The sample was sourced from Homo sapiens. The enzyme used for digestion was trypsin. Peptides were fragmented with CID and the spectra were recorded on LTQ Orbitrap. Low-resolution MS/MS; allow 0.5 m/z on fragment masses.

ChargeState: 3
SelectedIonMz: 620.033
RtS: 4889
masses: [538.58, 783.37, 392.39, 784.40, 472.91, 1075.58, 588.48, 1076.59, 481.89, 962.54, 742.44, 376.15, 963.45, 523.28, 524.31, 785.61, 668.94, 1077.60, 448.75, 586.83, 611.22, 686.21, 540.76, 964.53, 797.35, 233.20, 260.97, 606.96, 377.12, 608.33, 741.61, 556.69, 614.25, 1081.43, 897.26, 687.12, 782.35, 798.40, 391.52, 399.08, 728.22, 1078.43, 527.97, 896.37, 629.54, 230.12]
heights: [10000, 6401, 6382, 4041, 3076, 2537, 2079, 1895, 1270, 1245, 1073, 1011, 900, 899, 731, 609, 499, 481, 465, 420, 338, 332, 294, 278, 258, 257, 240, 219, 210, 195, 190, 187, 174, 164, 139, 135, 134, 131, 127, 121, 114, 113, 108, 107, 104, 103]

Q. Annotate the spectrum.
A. 538.58: b8++, 783.37: y4+, 392.39: y4++, 784.40: y4+ M+1, 472.91: b7-H2O++, 1075.58: b8+, 1076.59: b8+ M+1, 481.89: b7++, 962.54: b7+, 376.15: y1+, 963.45: b7+ M+1, 523.28: y2+, 448.75: y5++, 586.83: b9++, 611.22: b4-H2O+, 686.21: y3+, 797.35: b6-H2O+, 377.12: y1+ M+1, 687.12: y3+ M+1

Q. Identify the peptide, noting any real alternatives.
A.
1. (tmt)-QGLTVSFIPYFK(tmt), probability 99%

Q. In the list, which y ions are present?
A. y1, y2, y3, y4 and y5.

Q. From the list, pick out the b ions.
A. b7, b8 and b9.